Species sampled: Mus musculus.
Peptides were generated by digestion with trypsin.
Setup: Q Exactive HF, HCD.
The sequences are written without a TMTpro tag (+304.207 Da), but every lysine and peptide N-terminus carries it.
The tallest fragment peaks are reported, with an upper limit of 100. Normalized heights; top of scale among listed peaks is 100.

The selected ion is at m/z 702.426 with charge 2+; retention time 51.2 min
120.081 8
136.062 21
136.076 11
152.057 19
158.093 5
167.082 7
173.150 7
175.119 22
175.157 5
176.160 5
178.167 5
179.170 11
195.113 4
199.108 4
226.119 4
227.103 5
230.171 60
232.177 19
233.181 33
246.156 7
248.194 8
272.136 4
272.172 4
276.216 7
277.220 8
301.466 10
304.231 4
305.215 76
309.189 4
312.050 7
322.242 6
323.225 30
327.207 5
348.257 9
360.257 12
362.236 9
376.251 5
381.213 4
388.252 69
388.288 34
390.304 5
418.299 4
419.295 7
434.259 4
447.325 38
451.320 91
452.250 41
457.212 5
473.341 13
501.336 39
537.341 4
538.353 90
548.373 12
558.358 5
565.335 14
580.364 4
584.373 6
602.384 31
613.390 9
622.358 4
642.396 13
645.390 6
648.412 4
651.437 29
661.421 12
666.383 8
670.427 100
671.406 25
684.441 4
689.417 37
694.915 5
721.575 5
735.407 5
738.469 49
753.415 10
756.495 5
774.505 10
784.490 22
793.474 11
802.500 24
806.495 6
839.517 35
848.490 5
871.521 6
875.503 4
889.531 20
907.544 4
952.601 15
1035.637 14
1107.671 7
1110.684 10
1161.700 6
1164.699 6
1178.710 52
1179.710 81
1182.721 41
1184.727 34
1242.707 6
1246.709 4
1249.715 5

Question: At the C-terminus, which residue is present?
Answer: Lysine, written K.

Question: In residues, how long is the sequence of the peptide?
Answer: 7 amino acid residues.

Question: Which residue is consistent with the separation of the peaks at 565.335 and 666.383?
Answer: The peaks are 101.048 apart, matching threonine (T) with residue mass 101.048.

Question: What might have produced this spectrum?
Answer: M[Oxidation]LTSISK (confidence 0.99)

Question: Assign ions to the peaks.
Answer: [(305.215, "tag ion"), (451.320, "y1"), (452.250, "b1"), (501.336, "b2-CH4SO"), (537.341, "a2"), (538.353, "y2"), (565.335, "b2"), (602.384, "b3-CH4SO"), (651.437, "y3"), (666.383, "b3"), (670.427, "precursor-CH4SO 2+"), (689.417, "b4-CH4SO"), (735.407, "b4-H2O"), (738.469, "y4"), (753.415, "b4"), (802.500, "b5-CH4SO"), (839.517, "y5"), (848.490, "b5-H2O"), (889.531, "b6-CH4SO"), (952.601, "y6")]

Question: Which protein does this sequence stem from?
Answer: RING-type E3 ubiquitin transferase (Toporsl, Q9D2F8), residues 483 to 489.